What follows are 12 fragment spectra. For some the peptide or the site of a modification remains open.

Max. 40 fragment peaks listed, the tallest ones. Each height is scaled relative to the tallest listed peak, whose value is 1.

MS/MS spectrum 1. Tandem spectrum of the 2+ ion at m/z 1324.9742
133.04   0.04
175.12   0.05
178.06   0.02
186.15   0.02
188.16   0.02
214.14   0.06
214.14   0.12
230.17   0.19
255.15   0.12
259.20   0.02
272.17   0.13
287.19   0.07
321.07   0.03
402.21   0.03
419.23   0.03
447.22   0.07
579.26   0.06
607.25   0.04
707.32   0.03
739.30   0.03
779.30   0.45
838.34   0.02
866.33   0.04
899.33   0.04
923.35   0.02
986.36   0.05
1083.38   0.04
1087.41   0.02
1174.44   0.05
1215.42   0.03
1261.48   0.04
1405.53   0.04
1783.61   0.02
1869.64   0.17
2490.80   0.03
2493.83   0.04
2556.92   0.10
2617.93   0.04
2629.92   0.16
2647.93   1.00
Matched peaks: parent (2647.93), b5 (779.30), whole tag (230.17), y16 (1869.64), y2 (272.17), y2-NH3 (255.15), b1 (287.19), b2 (447.22), y7 (986.36), y9 (1174.44), y1 (175.12), b8 (1083.38), y12 (1405.53), imm C(cam) (133.04), b6 (866.33), b3 (607.25), y10 (1261.48), y6 (899.33), a2 (419.23), internal-C(+57.02)C(+57.02) (321.07), y3-NH3 (402.21), y5 (739.30), a6 (838.34), a1 (259.20), y8 (1087.41), b7 (923.35)
Top hit: (+229.16)-GC(+57.02)C(+57.02)GDSGC(+57.02)C(+57.02)GSSSTSC(+57.02)C(+57.02)C(+57.02)FPR with an M+1 precursor
Estimated probability: 99%
Molecular formula: C94[13C]4H155N32[15N]O39S7
Matched intensity: 79%
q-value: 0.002

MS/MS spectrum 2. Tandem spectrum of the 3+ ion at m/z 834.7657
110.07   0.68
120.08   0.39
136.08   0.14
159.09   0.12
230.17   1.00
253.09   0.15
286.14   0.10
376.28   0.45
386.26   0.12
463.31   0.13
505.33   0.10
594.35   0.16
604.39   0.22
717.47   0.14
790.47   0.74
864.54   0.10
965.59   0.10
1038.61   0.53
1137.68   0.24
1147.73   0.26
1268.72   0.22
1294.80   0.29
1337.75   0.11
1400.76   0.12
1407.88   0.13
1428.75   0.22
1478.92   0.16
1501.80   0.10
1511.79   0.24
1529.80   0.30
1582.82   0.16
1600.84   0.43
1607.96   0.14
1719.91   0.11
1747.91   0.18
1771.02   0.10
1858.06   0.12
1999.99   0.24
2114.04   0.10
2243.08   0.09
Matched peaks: whole tag (230.17), y5 (790.47), y1 (376.28), imm F (120.08), y7 (1294.80), y6 (1147.73), y9 (1478.92), y3 (594.35), imm Y (136.08), y10 (1607.96), y2 (463.31), y8 (1407.88), y12 (1858.06), b3 (286.14), y11 (1771.02)
Top hit: DGIDDESYEAIFK(+229.16)PVMSK(+229.16)
Estimated probability: 99%
Molecular formula: C106[13C]8H178N22[15N]2O36S
Mass error: -0.5 ppm
Matched intensity: 46%
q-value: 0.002

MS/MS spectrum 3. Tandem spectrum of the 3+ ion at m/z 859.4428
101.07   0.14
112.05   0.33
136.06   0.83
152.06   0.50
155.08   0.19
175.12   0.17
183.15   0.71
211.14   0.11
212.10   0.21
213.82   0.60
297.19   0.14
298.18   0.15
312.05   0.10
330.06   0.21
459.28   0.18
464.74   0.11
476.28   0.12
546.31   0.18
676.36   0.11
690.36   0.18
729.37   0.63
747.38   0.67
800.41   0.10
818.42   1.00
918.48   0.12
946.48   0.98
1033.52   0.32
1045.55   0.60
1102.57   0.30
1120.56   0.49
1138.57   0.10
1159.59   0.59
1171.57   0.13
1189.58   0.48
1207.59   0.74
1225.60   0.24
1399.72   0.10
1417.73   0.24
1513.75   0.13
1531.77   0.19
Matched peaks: b8 (818.42), b9 (946.48), y13 (1207.59), internal-PI-CO (183.15), b7 (747.38), b7-H2O (729.37), b10 (1045.55), b12 (1159.59), y12 (1120.56), y13-H2O (1189.58), y11 (1033.52), b11 (1102.57), y15 (1417.73), internal-GGP (212.10), internal-GP (155.08), y17 (1531.77), b6 (690.36), b4 (546.31), b3 (459.28), y1 (175.12), internal-PIS (298.18), imm Q (101.07), y17-H2O (1513.75), y4 (476.28), a9 (918.48), internal-PI (211.14), b8-H2O (800.41), y26++ (1138.57), y15-H2O (1399.72)
Top hit: (+229.16)-ASASGSGAQVGGPISSGSS(-18.01)ASSVTVTR
Estimated probability: 20%
Alternatives: (+229.16)-ASASGSGAQVGGPISSGSSAS(-18.01)SVTVTR (prob. 20%); (+229.16)-ASASGSGAQVGGPISSGSSASS(-18.01)VTVTR (prob. 20%); (+229.16)-ASASGSGAQVGGPISSGS(-18.01)SASSVTVTR (prob. 20%)

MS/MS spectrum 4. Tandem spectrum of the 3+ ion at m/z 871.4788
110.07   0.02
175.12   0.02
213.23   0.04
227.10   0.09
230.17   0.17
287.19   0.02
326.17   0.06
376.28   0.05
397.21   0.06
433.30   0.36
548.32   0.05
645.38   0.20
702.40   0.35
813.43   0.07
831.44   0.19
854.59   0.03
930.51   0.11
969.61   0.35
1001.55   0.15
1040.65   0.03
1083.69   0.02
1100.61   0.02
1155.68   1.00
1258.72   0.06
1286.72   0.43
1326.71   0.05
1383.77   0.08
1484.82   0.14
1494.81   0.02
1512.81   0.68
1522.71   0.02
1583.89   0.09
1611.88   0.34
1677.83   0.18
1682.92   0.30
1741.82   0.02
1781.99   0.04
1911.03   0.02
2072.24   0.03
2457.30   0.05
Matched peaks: b7 (1155.68), b10 (1512.81), b8 (1286.72), y2 (433.30), b5 (969.61), y5 (702.40), b11 (1611.88), b12 (1682.92), y4 (645.38), y6 (831.44), whole tag (230.17), y8 (1001.55), a10 (1484.82), y7 (930.51), a11 (1583.89), internal-PE (227.10), b9 (1383.77), y6-H2O (813.43), internal-PEV (326.17), a8 (1258.72), internal-PEVA (397.21), y1 (376.28), y11 (1326.71), y3 (548.32), b13 (1781.99), b4 (854.59), b6 (1040.65), y15-NH3 (1741.82), y9 (1100.61), b1 (287.19), b10-H2O (1494.81), b14 (1911.03)
Top hit: (+229.16)-GPK(+229.16)LDADMPEVAVEGPN(+0.98)GK(+229.16)
Estimated probability: 99%
Molecular formula: C106[13C]12H193N24[15N]3O36S
Mass error: +0.4 ppm
Matched intensity: 94%
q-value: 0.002

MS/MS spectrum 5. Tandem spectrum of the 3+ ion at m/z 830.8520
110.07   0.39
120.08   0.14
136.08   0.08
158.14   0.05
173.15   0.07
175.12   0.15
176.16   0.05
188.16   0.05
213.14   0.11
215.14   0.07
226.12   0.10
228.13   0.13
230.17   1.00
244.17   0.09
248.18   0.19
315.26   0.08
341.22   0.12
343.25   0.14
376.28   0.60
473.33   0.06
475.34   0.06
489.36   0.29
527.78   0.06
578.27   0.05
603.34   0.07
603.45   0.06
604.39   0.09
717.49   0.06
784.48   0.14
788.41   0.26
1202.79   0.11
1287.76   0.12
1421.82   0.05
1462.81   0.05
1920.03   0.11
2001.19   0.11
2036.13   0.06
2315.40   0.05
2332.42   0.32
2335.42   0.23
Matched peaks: whole tag (230.17), y1 (376.28), y2 (489.36), b1 (343.25), b7 (1287.76), b11 (2001.19), y6 (1202.79), y3 (604.39), a1 (315.26)
Top hit: (+229.16)-LTEELK(+229.16)DQLK(+229.16)DLK(+229.16) with an M+1 precursor
Estimated probability: 85%
Molecular formula: C101[13C]16H201N21[15N]4O32
Matched intensity: 42%
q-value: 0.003

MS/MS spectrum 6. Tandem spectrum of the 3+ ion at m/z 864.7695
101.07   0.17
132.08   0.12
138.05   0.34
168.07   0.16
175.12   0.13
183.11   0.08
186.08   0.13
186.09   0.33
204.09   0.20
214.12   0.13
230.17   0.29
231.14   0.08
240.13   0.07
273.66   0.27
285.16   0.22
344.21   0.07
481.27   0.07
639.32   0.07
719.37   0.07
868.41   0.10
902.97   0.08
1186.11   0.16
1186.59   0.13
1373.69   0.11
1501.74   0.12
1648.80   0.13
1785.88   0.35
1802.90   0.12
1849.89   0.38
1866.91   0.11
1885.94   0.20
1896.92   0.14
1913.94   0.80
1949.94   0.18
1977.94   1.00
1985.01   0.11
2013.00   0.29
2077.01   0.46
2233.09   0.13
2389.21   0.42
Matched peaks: b12 (1977.94), b12-CH4SO (1913.94), b13 (2077.01), b11 (1849.89), b11-CH4SO (1785.88), whole tag (230.17), b13-CH4SO (2013.00), internal-VGQ (285.16), a12 (1949.94), imm Q (101.07), y2-H2O (214.12), b9 (1648.80), b15 (2233.09), b8 (1501.74), b5 (868.41), b2 (481.27), b1 (344.21)
Top hit: (+229.16)-NHEEEM(+15.99)K(+229.16)EFSNQVVGQVN
Estimated probability: 90%
Molecular formula: C104[13C]8H176N28[15N]2O38S
Mass error: +6.7 ppm
Matched intensity: 58%
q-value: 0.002

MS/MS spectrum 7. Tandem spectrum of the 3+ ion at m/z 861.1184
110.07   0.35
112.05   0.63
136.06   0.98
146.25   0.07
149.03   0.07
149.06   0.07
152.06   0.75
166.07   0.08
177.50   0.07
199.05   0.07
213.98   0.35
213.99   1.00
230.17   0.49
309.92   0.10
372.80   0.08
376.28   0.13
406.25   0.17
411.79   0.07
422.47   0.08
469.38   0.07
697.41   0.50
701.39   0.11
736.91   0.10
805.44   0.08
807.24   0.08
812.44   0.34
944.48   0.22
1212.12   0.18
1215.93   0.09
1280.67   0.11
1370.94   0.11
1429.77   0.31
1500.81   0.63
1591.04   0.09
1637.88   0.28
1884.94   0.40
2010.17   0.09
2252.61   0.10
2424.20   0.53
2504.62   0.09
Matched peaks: b10 (1500.81), y4 (697.41), whole tag (230.17), imm H (110.07), y5 (812.44), b9 (1429.77), b11 (1637.88), y1 (376.28)
Top hit: (+229.16)-ESSGK(+229.16)YTFAAHMDGTYK(+229.16) with an M+1 precursor
Estimated probability: 90%
Molecular formula: C107[13C]12H181N24[15N]3O34S
Matched intensity: 30%
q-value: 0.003

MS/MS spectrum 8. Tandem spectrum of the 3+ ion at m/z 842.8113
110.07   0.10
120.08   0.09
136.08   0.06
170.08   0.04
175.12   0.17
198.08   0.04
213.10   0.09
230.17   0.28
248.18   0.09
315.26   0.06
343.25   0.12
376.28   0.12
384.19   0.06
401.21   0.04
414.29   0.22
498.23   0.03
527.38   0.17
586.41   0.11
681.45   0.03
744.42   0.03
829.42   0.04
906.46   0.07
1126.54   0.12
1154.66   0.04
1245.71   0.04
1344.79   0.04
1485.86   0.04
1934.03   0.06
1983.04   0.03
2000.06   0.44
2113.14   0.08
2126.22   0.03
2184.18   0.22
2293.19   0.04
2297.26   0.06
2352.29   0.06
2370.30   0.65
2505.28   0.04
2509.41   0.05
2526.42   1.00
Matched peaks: none
Top hit: unassigned

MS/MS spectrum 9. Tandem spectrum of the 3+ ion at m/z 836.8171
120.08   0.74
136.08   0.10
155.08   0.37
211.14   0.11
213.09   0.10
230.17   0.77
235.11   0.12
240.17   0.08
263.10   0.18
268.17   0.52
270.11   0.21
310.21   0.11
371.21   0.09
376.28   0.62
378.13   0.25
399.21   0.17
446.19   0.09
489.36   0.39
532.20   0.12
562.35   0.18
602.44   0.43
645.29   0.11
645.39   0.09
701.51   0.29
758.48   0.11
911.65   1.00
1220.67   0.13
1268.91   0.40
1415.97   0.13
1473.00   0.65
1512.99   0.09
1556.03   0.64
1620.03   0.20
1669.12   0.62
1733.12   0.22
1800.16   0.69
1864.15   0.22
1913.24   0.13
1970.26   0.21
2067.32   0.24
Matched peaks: y6 (911.65), whole tag (230.17), imm F (120.08), y12-CH4SO (1800.16), y9 (1473.00), y10-CH4SO (1556.03), y11-CH4SO (1669.12), y1 (376.28), internal-PGL (268.17), y3 (602.44), y7 (1268.91), y2 (489.36), internal-PG (155.08), y4 (701.51), b3 (378.13), y15-CH4SO (2067.32), y12 (1864.15), y11 (1733.12), internal-DPG (270.11), y14-CH4SO (1970.26), y10 (1620.03), internal-GFK(+229.16) (562.35), b2 (263.10), internal-PGLM (399.21), y8 (1415.97), y13-CH4SO (1913.24), a2 (235.11), b5 (532.20), internal-PL (211.14), b6 (645.29), internal-PLV (310.21), internal-DP (213.09)
Top hit: FDDPGLMLM(+15.99)GFK(+229.16)PLVLLK(+229.16)
Estimated probability: 90%
Alternatives: FDDPGLM(+15.99)LMGFK(+229.16)PLVLLK(+229.16) (prob. 10%)
Molecular formula: C113[13C]8H196N22[15N]2O28S2
Mass error: -0.3 ppm
Matched intensity: 93%
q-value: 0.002

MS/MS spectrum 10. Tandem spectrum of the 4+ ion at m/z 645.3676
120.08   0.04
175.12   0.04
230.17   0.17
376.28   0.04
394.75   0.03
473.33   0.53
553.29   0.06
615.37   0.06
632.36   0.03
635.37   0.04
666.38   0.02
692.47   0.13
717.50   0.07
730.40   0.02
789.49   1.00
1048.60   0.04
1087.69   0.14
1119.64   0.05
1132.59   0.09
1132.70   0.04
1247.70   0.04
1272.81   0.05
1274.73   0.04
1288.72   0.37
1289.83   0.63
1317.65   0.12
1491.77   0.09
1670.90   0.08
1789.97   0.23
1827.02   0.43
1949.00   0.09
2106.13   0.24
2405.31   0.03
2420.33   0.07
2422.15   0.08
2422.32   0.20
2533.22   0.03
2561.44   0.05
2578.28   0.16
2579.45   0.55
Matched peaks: b3 (789.49), y2 (473.33), b14 (2106.13), y13 (1789.97), whole tag (230.17), y6 (1087.69), b10 (1491.77), internal-DAK(+229.16)A (615.37), b7 (1119.64), y1 (376.28), b6 (1048.60), b8 (1247.70), y8++ (666.38)
Top hit: (+229.16)-K(+229.16)SN(+0.98)STAAQEDAK(+229.16)ADPK(+229.16)
Estimated probability: 90%
Molecular formula: C99[13C]16H192N24[15N]4O37
Mass error: -0.3 ppm
Matched intensity: 43%
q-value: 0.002

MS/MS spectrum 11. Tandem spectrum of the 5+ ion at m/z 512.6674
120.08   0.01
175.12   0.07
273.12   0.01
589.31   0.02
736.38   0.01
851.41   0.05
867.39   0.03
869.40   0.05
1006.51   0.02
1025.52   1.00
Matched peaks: y1 (175.12)
Top hit: (+229.16)-SGTEVGRAGK(+229.16)GQ(+0.98)HYEGSSHR
Estimated probability: 50%

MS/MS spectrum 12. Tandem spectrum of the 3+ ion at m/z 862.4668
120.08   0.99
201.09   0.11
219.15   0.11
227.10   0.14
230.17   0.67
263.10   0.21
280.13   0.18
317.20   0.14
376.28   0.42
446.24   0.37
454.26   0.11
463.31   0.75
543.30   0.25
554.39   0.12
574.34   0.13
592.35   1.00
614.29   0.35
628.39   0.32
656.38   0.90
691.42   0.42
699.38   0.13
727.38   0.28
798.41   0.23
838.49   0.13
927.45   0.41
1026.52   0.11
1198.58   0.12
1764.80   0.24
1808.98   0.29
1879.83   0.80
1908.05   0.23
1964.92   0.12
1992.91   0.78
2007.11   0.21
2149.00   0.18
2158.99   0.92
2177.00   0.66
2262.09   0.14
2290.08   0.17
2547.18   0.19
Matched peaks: imm F (120.08), b4 (656.38), whole tag (230.17), b2 (446.24), a4 (628.39), b13 (1808.98), b3 (543.30), b14 (1908.05), y2-NH3 (263.10), b15 (2007.11), y2 (280.13), b1 (317.20), internal-PVK(+229.16) (554.39), b9 (1198.58)
Top hit: (+229.16)-SEPIPESNDGPVK(+229.16)VVVAENF
Estimated probability: 90%
Molecular formula: C110[13C]8H187N25[15N]2O37
Mass error: -0.2 ppm
Matched intensity: 36%
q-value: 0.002

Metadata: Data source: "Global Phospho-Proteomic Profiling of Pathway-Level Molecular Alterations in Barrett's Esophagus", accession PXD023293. The sample was taken from Homo sapiens. Digestion protease: trypsin. Mass spectrometer: Q Exactive HF-X. Multiply charged fragments may be listed at their singly charged m/z, since the data were charge-deconvoluted.